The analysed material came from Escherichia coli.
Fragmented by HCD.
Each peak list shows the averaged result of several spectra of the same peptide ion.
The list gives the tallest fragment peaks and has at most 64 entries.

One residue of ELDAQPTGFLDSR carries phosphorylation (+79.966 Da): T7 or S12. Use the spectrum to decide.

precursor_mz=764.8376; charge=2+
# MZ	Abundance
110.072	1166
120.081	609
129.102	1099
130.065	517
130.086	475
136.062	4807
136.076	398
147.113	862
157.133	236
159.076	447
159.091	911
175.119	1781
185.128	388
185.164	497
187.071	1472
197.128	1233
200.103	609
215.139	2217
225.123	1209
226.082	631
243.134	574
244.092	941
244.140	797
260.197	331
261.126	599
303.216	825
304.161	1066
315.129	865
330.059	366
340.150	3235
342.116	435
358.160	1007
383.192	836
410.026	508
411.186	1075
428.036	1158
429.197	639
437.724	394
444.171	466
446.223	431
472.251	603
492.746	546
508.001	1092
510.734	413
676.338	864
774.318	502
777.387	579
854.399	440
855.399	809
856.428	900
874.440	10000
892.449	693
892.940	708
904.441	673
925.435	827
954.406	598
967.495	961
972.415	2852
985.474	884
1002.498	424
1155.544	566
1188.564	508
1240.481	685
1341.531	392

Position of the modification: S12. Written out: ELDAQPTGFLDS[+79.9663]R. The observation of y2 at 342.116 and y6 at 774.318 is consistent with S12 and inconsistent with T7.

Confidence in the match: 99%
Peak annotations:
y1 +R	175.12
y2 +S[+79.9663]	342.12
y6	774.32
y8 +PT	972.42
b2 +EL	243.13
b3 +D	358.16
b4 +A	429.20
y2-H3PO4	244.14
y4-H3PO4	472.25
y6-H3PO4	676.34
y7-H3PO4	777.39
y8-H3PO4	874.44
y8-H2O	954.41
y8-H3PO4++	437.72
y9-H3PO4	1002.50
y11-H3PO4	1188.56
b2-H2O	225.12
b3-H2O	340.15
b4-H2O	411.19
a2	215.14
internal-TG	159.08
internal-DA	187.07
internal-AQ	200.10
internal-DAQ	315.13
imm(F)	120.08